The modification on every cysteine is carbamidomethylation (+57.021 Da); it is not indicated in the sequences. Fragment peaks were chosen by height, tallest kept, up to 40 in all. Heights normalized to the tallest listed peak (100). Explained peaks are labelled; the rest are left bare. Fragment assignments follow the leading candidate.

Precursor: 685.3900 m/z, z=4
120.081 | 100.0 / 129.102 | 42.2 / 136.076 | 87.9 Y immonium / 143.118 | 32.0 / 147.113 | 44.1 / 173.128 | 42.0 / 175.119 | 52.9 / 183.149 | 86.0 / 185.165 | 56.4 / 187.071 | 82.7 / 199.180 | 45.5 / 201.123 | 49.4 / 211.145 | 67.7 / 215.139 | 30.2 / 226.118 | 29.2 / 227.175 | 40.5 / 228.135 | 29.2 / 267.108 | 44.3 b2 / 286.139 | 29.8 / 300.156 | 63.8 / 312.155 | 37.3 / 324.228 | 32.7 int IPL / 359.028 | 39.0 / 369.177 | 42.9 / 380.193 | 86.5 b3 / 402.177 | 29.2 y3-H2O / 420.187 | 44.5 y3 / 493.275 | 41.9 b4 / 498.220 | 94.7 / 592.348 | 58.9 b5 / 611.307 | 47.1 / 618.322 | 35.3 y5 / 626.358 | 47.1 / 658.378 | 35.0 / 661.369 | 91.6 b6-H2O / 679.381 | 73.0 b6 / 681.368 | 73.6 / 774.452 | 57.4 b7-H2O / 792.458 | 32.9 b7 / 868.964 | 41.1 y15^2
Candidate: EHLLVSIPLLINHLQAESIVVHTY
Conf.: fairly high
Formula: C127H204N32O35
Theoretical neutral mass: 2737.5167 Da
Error: +5.2 ppm
Intensity explained: 36%
Protein match: Exportin-2 (CSE1L, P55060)
Location: 498-521
Organism: Homo sapiens
Precursor neutral mass: 2737.531 Da

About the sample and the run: The sample under study is from Homo sapiens. Sample details: run type: fraction series; strain: HEK293; material: cells; dose: 250 µg peptide; fraction: 05. MS2 fragmentation method: HCD.